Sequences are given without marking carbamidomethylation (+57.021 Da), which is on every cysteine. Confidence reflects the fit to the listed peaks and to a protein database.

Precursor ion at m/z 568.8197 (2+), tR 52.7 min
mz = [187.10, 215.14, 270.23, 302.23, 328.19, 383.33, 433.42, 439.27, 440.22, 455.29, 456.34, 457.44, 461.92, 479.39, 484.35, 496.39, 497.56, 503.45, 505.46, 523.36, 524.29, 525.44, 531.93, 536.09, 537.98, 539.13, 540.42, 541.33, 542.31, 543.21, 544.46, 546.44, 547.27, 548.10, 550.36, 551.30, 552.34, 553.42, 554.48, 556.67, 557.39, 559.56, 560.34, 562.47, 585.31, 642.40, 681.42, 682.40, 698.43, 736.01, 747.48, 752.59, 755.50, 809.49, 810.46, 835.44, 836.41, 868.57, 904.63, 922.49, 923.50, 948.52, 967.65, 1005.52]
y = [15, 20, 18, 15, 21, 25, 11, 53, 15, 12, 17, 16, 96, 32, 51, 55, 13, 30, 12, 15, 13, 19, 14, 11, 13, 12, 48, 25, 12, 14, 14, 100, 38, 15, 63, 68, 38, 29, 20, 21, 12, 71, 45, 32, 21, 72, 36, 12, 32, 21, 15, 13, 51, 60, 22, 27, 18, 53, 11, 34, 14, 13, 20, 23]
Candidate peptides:
- DVIQELHLGL	confident
Modified residues: none
Molecular formula: C51H85N13O16
Error: +1.0 ppm
Explained intensity: 36%
Backbone bonds with an ion: 8 of 9
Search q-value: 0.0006
Observed mass: 1135.625 Da
Cleavage: one end was not made by the enzyme
Matched peaks: 187.10 is a_2, 215.14 is b_2, 302.23 is y_3, 328.19 is b_3, 439.27 is y_4, 440.22 is y_4+i, 456.34 is b_4, 461.92 is y_8(2+), 552.34 is y_5, 559.56 is p-H2O(2+), 585.31 is b_5, 681.42 is y_6, 682.40 is y_6+i, 698.43 is b_6, 809.49 is y_7, 810.46 is y_7+i, 835.44 is b_7, 836.41 is b_7+i, 922.49 is y_8, 923.50 is y_8+i, 948.52 is b_8, 1005.52 is b_9

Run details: Recorded for this sample: run type: standard; material: synthetic tryptic peptide pool. Instrument: Orbitrap Fusion ETD (fragmentation by CID). Fragments were measured at unit resolution, so match them within 0.5 m/z. Sample: chemically synthesised peptides.